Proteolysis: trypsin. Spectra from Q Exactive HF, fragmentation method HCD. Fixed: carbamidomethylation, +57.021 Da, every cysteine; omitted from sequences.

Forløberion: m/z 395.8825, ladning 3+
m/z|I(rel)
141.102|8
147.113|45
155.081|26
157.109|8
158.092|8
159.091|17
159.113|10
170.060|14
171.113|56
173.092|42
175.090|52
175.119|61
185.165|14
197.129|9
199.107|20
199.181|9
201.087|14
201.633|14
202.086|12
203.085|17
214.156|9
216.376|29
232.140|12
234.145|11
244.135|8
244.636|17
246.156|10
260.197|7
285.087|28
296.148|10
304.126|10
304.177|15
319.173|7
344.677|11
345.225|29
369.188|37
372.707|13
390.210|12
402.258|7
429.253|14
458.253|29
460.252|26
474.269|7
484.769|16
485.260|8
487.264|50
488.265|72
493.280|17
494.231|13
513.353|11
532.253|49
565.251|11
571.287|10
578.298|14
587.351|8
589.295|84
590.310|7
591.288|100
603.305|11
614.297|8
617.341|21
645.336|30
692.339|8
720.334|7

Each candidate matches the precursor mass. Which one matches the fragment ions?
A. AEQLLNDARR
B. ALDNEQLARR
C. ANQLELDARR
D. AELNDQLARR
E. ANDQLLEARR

Answer: A
Count of matched b and y ions: 7 for A, 3 for B, 3 for C, 5 for D and 3 for E.

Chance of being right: 99%
Labelled peaks: 157.109 -> y1-H2O; 158.092 -> y1-NH3; 173.092 -> a2; 175.119 -> y1; 201.087 -> b2; 201.633 -> y3(2+); 372.707 -> y6(2+); 390.210 -> prec-NH3(3+); 402.258 -> y3; 429.253 -> y7(2+); 484.769 -> y8-NH3(2+); 493.280 -> y8(2+); 614.297 -> y5-NH3